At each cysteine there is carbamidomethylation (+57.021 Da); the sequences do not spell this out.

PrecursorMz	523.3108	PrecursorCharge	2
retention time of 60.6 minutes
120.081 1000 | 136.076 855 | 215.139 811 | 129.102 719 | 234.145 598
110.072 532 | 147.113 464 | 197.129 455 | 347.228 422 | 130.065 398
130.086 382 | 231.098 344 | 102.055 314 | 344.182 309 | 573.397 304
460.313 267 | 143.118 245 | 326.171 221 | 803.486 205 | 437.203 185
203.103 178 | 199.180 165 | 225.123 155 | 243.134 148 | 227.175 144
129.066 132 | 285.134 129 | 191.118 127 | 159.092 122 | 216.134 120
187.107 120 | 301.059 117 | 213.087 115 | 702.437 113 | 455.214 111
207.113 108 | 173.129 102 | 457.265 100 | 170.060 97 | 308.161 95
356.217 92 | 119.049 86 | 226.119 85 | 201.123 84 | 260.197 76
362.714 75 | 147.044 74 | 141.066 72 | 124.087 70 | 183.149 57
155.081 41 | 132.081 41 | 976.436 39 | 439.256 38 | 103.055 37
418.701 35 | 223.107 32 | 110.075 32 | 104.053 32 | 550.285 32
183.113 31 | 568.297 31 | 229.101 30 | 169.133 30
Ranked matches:
  ELTELLLSK - very high
Modified residues: none
Precursor error: +0.4 ppm
Backbone bonds with an ion: 7 of 8
Protein: Sterile alpha motif domain-containing protein 9-like (Samd9l, Q69Z37)
Protein positions: 1259-1267
Taxon: Mus musculus
Order not fixed by the main ion series: E1-L2
Matched peaks: a2 (215.14) | y1-H2O (129.10) | y2 (234.15) | y1 (147.11) | y3 (347.23) | y1-NH3 (130.09) | a1 (102.06) | b3 (344.18) | y5 (573.40) | y4 (460.31) | b3-H2O (326.17) | y7 (803.49) | b2-H2O (225.12) | b2 (243.13) | y2-H2O (216.13) | y6 (702.44) | b4-H2O (455.21) | internal LTEL (457.27) | internal ELL (356.22) | b5-H2O (568.30)

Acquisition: Derived from Mus musculus. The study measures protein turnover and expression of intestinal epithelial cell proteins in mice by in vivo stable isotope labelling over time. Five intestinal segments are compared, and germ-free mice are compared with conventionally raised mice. The proteins were cleaved with trypsin. Fragmentation was carried out by HCD.